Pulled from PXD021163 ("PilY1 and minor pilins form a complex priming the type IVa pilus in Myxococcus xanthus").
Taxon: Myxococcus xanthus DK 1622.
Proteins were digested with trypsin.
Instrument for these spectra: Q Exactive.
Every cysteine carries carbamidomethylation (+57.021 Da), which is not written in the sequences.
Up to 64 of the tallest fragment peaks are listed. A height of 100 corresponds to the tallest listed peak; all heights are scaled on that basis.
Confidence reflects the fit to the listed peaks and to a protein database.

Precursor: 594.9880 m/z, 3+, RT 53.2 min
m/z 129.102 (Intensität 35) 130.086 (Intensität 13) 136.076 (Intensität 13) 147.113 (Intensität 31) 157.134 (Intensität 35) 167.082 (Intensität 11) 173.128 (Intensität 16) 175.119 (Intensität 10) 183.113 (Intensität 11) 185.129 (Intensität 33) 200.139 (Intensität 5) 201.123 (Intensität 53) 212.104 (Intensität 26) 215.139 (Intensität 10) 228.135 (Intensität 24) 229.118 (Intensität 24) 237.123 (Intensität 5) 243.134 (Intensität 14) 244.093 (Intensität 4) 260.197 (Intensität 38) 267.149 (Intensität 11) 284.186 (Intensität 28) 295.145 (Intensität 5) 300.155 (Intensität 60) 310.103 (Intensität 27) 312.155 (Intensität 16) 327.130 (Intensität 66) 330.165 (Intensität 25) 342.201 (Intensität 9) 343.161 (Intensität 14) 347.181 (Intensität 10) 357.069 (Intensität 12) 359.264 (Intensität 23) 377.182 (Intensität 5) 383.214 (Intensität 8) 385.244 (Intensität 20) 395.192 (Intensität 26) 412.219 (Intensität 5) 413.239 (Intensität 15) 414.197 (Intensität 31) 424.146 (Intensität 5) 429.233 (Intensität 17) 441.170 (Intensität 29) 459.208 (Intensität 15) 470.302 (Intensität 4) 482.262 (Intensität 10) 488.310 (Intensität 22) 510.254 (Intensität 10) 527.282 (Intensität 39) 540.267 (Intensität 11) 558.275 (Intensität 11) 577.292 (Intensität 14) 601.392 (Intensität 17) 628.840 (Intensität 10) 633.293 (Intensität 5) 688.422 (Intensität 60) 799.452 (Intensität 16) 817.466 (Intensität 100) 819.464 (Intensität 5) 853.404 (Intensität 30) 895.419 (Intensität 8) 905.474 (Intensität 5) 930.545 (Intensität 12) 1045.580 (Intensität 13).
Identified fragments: 147.113 = y1; 260.197 = y2; 359.264 = y3; 488.310 = y4; 601.392 = y5; 688.422 = y6; 817.466 = y7; 930.545 = y8; 1045.580 = y9; 628.840 = y11++; 185.129 = b2; 300.155 = b3; 413.239 = b4; 527.282 = b5; 853.404 = b8; 129.102 = y1-H2O; 130.086 = y1-NH3; 470.302 = y4-H2O; 799.452 = y7-H2O; 510.254 = b5-NH3; 157.134 = a2; 385.244 = a4; 173.128 = int(SI-CO); 183.113 = int(SI-H2O); 200.139 = int(IN-CO); 201.123 = int(SI); 212.104 = int(NP); 215.139 = int(IE-CO); 228.135 = int(IN); 229.118 = int(DI); 243.134 = int(IE); 312.155 = int(IES-H2O); 327.130 = int(PND); 330.165 = int(IES); 342.201 = int(IEV); 343.161 = int(DIN); 414.197 = int(ADIN); 429.233 = int(SIEV); 441.170 = int(NPND); 459.208 = int(ESIE)
Suggested sequence: IADINPNDIESIEVLK
Confidence: 99%
Also possible: nothing close
Chemical formula: C78H131N19O28 | Calculated mass: 1781.9411 Da | Precursor error: +0.6 ppm | Explained intensity: 80% | Backbone bonds with an ion: 13 of 15 | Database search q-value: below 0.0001 | Source protein: TonB-dependent receptor (MXAN_4746, Q1D365) | Protein positions: 201-216 | Precursor neutral mass: 1781.942 Da | Order taken from the database: I1-A2, P6-N7